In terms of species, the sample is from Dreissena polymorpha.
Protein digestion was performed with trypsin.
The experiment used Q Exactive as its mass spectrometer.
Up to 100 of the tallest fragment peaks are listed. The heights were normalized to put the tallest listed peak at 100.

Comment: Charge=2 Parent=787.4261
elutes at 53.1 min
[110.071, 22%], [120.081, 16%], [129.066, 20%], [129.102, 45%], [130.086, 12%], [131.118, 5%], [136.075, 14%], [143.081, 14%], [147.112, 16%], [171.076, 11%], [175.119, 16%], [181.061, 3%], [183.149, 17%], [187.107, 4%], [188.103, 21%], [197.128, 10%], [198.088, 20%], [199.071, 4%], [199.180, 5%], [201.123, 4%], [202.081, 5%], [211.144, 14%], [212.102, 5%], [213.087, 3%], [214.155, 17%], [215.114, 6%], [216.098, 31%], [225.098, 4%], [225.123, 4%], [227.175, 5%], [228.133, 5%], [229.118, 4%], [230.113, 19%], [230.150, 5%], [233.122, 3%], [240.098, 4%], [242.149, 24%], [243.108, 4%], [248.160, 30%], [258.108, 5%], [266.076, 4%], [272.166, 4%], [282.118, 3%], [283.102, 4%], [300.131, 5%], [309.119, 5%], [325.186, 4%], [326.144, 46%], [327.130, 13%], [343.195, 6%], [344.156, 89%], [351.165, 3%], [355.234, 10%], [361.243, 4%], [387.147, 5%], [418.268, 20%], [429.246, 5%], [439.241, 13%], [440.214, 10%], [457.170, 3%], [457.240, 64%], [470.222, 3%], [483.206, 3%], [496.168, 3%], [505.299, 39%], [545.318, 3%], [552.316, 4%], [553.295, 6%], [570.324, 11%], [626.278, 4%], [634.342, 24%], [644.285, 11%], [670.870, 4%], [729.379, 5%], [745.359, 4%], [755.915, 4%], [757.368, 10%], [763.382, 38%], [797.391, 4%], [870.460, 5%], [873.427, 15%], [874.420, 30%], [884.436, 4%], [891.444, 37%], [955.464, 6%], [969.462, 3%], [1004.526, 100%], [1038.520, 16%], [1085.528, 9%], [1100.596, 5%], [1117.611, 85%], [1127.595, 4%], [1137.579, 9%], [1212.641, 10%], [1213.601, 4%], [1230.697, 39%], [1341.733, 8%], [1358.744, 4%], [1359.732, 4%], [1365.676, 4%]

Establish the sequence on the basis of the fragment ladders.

The neutral mass is 1572.838 Da for the 2+ precursor at m/z 787.4261.

The y ladder begins at 19.018 (water plus a proton) and is read from the C-terminus:
y1 147.112: +128.094 = K
y2 248.160: +101.048 = T
y3 361.243: +113.083 = L/I
y4 418.268: +57.025 = G
y5 505.299: +87.031 = S
y6 634.342: +129.043 = E
y7 763.382: +129.040 = E
y8 891.444: +128.062 = Q
y9 1004.526: +113.082 = L/I
y10 1117.611: +113.085 = L/I
y11 1230.697: +113.086 = L/I
y12 1358.744: +128.047 = Q
Step from the last y ion to MH+: 215.10 = maybe N + T, or Q + S; order not shown

b series from the N-terminal end, starting value H+ (1.007):
b2 216.098: +215.091 = maybe N + T, or Q + S; order not shown
b3 344.156: +128.058 = Q
b4 457.240: +113.084 = L/I
b5 570.324: +113.084 = L/I
b? 1213.601: +643.277 = a gap (residues unknown)
How far from the last b ion to MH+ minus water? 342.23 = a gap (residues unknown)

That gives (215.091 Da)QLLLQEESGLTK; these steps do not settle the rest. Any L could be I.

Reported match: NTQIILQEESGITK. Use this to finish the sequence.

215.091 Da is NT, whose residues add up to 215.091.
Total: 1572.836 Da calculated, 1572.838 Da from the precursor.

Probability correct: 99%
Peaks accounted for:
ion	m/z
y1-18	129.102
y1-17	130.086
y1	147.112
a2	188.103
b2-18	198.088
b2-17	199.071
internal-II-28	199.180
internal-TQ-18	212.102
internal-QI-28	214.155
b2	216.098
internal-II	227.175
internal-TQ	230.113
y2-18	230.150
internal-QE-18	240.098
internal-QI	242.149
y2	248.160
internal-QE	258.108
internal-TQI-18	325.186
b3-18	326.144
b3-17	327.130
internal-TQI	343.195
b3	344.156
internal-QII	355.234
y3	361.243
y4	418.268
a4	429.246
b4-17	440.214
b4	457.240
y5	505.299
b5-18	552.316
b5-17	553.295
b5	570.324
y6	634.342
y12-18^2	670.870
y7	763.382
y8-18	873.427
y8-17	874.420
y8	891.444
y9	1004.526
y10-17	1100.596
y10	1117.611
b11	1213.601
y11	1230.697
y12-17	1341.733
y12	1358.744